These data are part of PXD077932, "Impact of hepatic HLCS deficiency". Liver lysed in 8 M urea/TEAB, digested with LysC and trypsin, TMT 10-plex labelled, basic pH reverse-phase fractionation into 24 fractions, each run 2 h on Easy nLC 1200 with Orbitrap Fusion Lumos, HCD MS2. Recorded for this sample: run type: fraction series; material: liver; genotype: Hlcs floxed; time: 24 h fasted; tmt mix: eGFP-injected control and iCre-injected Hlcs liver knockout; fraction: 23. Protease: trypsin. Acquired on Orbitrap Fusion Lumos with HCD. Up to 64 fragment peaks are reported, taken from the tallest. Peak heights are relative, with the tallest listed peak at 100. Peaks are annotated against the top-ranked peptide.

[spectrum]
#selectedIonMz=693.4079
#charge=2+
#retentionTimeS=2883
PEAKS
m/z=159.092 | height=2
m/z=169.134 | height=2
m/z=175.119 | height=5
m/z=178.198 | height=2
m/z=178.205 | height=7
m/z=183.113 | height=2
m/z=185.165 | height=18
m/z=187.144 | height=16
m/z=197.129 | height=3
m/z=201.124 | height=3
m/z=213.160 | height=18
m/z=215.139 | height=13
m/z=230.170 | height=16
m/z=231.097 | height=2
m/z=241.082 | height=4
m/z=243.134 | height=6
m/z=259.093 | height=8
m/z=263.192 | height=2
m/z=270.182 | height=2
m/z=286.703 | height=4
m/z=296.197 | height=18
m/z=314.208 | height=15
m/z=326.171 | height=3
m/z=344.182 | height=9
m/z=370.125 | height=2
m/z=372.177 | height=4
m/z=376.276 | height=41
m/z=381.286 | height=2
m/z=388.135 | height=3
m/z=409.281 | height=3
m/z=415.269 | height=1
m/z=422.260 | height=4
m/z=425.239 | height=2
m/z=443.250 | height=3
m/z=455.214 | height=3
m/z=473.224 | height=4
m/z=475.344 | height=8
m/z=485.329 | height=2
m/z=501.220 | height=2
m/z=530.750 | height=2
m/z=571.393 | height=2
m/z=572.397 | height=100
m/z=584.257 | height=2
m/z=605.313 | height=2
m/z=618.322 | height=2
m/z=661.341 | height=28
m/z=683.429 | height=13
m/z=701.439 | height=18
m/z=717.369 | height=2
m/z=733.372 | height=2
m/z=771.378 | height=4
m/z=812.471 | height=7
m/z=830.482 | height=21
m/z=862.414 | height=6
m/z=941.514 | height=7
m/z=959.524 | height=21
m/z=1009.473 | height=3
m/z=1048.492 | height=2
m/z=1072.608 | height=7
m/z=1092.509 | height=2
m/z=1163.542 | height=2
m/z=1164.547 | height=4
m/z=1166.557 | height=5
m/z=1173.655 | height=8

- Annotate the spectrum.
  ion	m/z
y1 +K[+229.1629]	376.276
y2 +V	475.344
y3 +P	572.397
y4 +E	701.439
y5 +E	830.482
y6 +E	959.524
y7 +L	1072.608
y8 +T	1173.655
b2 +IV	213.160
b3 +T	314.208
y4-H2O	683.429
y5-H2O	812.471
y6-H2O	941.514
b3-H2O	296.197
b4-H2O	409.281
a2	185.165
internal PV-CO	169.134
internal VT-H2O	183.113
internal TL-CO	187.144
internal PV	197.129
internal VT	201.124
internal TL	215.139
internal EE-CO	231.097
internal EE-H2O	241.082
internal LE	243.134
internal EE	259.093
internal EPV	326.171
internal TLE	344.182
internal EEE-H2O	370.125
internal LEE	372.177
internal EEE	388.135
internal VTLE	443.250
internal EEPV	455.214
internal TLEE	473.224
internal LEEE	501.220
intact tag	230.170

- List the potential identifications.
  IVTLEEEPVK[+229.1629] 99%

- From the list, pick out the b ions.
  b2 and b3.